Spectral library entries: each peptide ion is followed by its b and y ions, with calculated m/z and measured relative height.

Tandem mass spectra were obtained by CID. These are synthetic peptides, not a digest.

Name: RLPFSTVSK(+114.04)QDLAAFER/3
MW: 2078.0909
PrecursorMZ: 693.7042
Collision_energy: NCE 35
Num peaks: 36
226.119 1 y3 2+
270.192 15 b2
304.162 11 y2
353.698 3 y6 2+
401.235 2 b7 2+
411.211 3 y7 2+
444.751 3 b8 2+
451.230 39 y3
475.241 3 y8 2+
514.314 21 b4
522.267 62 y4
565.819 11 b9 2+
593.304 81 y5
596.309 31 y9 2+
601.346 16 b5
629.849 24 b10 2+
639.826 58 y10 2+
687.362 6 b11 2+
702.393 21 b6
706.388 53 y6
739.884 5 y12 2+
743.904 16 b12 2+
779.423 22 b13 2+
783.400 6 y13 2+
801.462 100 b7
814.941 13 b14 2+
821.415 78 y7
888.494 51 b8
905.460 19 y15 2+
949.474 54 y8
952.997 6 b16 2+
962.002 3 y16 2+
1130.632 7 b9
1191.612 6 y9
1278.644 9 y10
1377.712 1 y11

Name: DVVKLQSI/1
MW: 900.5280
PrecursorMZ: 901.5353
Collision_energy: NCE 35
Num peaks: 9
314.171 13 b3
442.266 24 b4
460.277 2 y4
555.350 88 b5
588.372 52 y5
683.409 100 b6
687.440 32 y6
770.441 68 b7
786.508 21 y7

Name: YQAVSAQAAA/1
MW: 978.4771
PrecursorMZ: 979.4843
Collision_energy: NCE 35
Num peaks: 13
292.129 2 b2
360.188 1 y4
363.166 2 b3
431.225 1 y5
462.235 3 b4
518.257 6 y6
549.267 3 b5
617.325 4 y7
620.304 13 b6
688.362 6 y8
748.362 23 b7
819.400 62 b8
890.437 100 b9

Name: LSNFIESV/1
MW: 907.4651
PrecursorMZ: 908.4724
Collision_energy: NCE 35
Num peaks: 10
315.166 5 b3
334.161 2 y3
447.245 6 y4
462.235 59 b4
575.319 100 b5
594.313 8 y5
704.361 98 b6
708.356 15 y6
791.393 70 b7
795.388 3 y7

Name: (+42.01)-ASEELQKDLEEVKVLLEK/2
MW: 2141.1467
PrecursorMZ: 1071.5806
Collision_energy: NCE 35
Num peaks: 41
330.130 8 b3
389.239 13 y3
459.172 59 b4
502.324 32 y4
528.764 3 b9 2+
543.824 3 y9 2+
572.256 30 b5
593.285 6 b10 2+
601.392 27 y5
657.879 4 y11 2+
700.315 9 b6
707.341 4 b12 2+
721.927 6 y12 2+
729.487 35 y6
785.956 4 y13 2+
820.923 21 b14 2+
828.555 34 y7
842.498 34 y14 2+
877.465 13 b15 2+
907.019 25 y15 2+
934.007 8 b16 2+
943.437 67 b8
957.598 38 y8
971.541 5 y16 2+
998.528 20 b17 2+
1015.057 28 y17 2+
1056.521 16 b9
1086.641 17 y9
1185.563 21 b10
1199.725 49 y10
1314.751 100 y11
1413.674 48 b12
1442.846 57 y12
1541.769 12 b13
1570.905 19 y13
1640.838 30 b14
1683.989 7 y14
1753.922 27 b15
1813.032 3 y15
1867.006 10 b16
1996.048 4 b17

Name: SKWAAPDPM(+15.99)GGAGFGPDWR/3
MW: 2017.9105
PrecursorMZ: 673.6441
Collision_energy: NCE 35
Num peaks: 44
216.134 1 b2
287.143 1 y4 2+
361.198 19 y2
389.188 3 y6 2+
402.214 2 b3
417.698 3 y7 2+
453.217 2 y8 2+
473.251 14 b4
476.225 2 y3
481.728 1 y9 2+
500.731 4 b9 2+
510.238 5 y10 2+
529.242 3 b10 2+
544.288 39 b5
557.753 4 b11 2+
573.278 15 y4
583.756 6 y11 2+
593.271 18 b12 2+
621.782 11 b13 2+
630.299 43 y5
632.282 61 y12 2+
641.341 8 b6
689.796 2 y13 2+
695.316 22 b14 2+
723.827 13 b15 2+
738.322 100 y14 2+
756.367 24 b7
772.354 2 b16 2+
773.841 49 y15 2+
777.368 12 y6
809.359 4 y16 2+
829.867 25 b17 2+
834.389 27 y7
853.420 1 b8
902.399 15 y17 2+
905.426 6 y8
922.907 2 b18 2+
962.448 3 y9
1000.456 3 b9
1019.469 7 y10
1057.477 2 b10
1114.499 1 b11
1185.536 2 b12
1242.557 2 b13

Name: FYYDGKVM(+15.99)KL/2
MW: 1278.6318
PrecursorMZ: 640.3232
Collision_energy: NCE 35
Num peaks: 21
260.197 8 y2
311.139 53 b2
346.212 6 y6 2+
387.676 2 b6 2+
403.726 2 y7 2+
407.232 12 y3
474.202 11 b3
485.257 71 y8 2+
506.301 9 y4
566.789 34 y9 2+
574.776 27 b9 2+
589.229 22 b4
634.396 2 y5
646.251 1 b5
691.417 46 y6
774.346 11 b6
806.444 42 y7
873.414 13 b7
969.507 100 y8
1020.450 18 b8
1132.571 2 y9

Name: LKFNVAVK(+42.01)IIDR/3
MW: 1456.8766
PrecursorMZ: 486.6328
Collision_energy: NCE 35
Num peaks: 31
175.119 8 y1
202.119 2 y3 2+
242.186 11 b2
252.152 2 b4 2+
258.661 9 y4 2+
290.146 34 y2
301.687 12 b5 2+
337.205 14 b6 2+
343.713 37 y5 2+
386.739 23 b7 2+
389.255 6 b3
393.248 47 y6 2+
403.230 80 y3
428.766 25 y7 2+
471.792 92 b8 2+
478.300 20 y8 2+
503.298 2 b4
516.314 100 y4
528.334 62 b9 2+
535.322 6 y9 2+
584.876 31 b10 2+
602.366 15 b5
608.856 14 y10 2+
642.390 32 b11 2+
672.904 9 y11 2+
673.403 31 b6
686.420 42 y5
772.472 16 b7
785.488 21 y6
942.577 11 b8
1055.661 2 b9